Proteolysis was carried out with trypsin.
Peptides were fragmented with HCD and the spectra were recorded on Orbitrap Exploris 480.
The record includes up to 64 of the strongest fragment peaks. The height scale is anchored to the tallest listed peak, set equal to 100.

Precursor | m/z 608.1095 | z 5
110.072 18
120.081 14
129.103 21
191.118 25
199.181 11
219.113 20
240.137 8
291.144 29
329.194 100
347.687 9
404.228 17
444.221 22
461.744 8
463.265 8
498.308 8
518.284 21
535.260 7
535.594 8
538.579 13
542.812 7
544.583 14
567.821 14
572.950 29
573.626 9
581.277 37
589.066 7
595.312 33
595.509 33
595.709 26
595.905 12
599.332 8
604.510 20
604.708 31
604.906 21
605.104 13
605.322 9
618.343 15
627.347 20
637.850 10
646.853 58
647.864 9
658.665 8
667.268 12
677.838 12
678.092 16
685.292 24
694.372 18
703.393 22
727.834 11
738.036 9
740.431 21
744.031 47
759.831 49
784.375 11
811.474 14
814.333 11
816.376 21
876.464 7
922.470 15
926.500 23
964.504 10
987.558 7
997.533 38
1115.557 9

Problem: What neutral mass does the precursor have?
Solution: A neutral mass of 3035.511 Da follows from (m/z − 1.00728) × 5.

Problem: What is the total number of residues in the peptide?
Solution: Its length is 26 residues.

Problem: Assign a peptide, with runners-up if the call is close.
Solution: YRSYDEM[+15.9949]EKDGKILGTVIDILHDPGR (confidence 99%)

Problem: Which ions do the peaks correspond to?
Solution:
m/z 110.072: immonium H
m/z 291.144: y5^2+
m/z 329.194: y3
m/z 347.687: y6^2+
m/z 404.228: y7^2+
m/z 444.221: y4
m/z 461.744: y8^2+
m/z 518.284: y9^2+
m/z 544.583: b13^3+
m/z 567.821: y10^2+
m/z 581.277: y5
m/z 595.312: precursor-CH4SO^5+
m/z 595.509: precursor-CH4SO^5+ isotope
m/z 595.709: precursor-CH4SO^5+ 2nd isotope
m/z 595.905: precursor-CH4SO^5+ 3rd isotope
m/z 604.510: precursor-H2O^5+
m/z 604.708: precursor-NH3^5+
m/z 604.906: precursor-NH3^5+ isotope
m/z 605.104: precursor-NH3^5+ 2nd isotope
m/z 618.343: y11^2+
m/z 637.850: y12-H2O^2+
m/z 646.853: y12^2+
m/z 667.268: b10^2+
m/z 685.292: b5
m/z 694.372: y6
m/z 703.393: y13^2+
m/z 744.031: b19^3+
m/z 759.831: b12^2+
m/z 814.333: b6
m/z 816.376: b13^2+
m/z 922.470: y8
m/z 1115.557: b19^2+

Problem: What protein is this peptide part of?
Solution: Large ribosomal subunit protein uL2 (rpl2, Q6LX08, Methanococcus maripaludis), residues 30 to 55.

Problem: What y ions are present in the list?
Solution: y3, y4, y5, y6, y7, y8, y9, y10, y11, y12 and y13.

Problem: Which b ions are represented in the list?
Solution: b5, b6, b10, b12, b13 and b19.

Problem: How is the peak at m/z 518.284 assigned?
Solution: m/z 518.284 = y9^2+; the last 9 residues (IDILHDPGR), charge 2+.